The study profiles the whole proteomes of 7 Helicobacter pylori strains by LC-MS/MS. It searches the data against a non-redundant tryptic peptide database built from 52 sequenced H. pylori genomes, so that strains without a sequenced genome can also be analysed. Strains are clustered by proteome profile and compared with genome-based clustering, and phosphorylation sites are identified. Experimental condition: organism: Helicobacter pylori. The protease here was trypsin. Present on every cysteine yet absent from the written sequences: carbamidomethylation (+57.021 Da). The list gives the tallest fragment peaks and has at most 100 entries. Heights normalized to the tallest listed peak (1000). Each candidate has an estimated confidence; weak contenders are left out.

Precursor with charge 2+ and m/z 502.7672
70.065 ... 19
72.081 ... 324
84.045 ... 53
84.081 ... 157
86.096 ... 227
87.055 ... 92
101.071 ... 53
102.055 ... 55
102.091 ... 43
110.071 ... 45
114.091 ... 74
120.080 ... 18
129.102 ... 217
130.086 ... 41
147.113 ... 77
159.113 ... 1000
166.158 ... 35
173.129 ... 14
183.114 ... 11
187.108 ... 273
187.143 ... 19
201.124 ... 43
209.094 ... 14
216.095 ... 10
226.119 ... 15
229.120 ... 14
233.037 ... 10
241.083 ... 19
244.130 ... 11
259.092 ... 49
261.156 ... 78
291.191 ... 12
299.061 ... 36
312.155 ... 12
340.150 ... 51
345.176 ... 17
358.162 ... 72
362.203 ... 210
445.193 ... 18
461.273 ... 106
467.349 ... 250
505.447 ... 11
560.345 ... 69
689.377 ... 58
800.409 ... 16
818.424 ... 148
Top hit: SVEEVVTNK
ID confidence: confident
Chemical formula: C42H73N11O17; Calculated monoisotopic mass: 1003.5186 Da; Bonds covered: 7 of 8; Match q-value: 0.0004; Protein's organism: Helicobacter pylori; Precursor neutral mass: 1003.520 Da; Order taken from the database: S1-V2
Assigned peaks: 147.11 -> y1, 261.16 -> y2, 362.20 -> y3, 461.27 -> y4, 560.35 -> y5, 689.38 -> y6, 818.42 -> y7, 187.11 -> b2, 445.19 -> b4, 129.10 -> y1-H2O, 130.09 -> y1-NH3, 244.13 -> y2-NH3, 345.18 -> y3-NH3, 800.41 -> y7-H2O, 159.11 -> a2, 173.13 -> int(VT-CO), 183.11 -> int(VT-H2O), 201.12 -> int(VT), 229.12 -> int(VE), 241.08 -> int(EE-H2O), 259.09 -> int(EE), 340.15 -> int(VEE-H2O), 358.16 -> int(VEE), 72.08 -> immonium V, 84.05 -> immonium E-H2O, 84.08 -> immonium K-NH3, 87.06 -> immonium N, 102.06 -> immonium E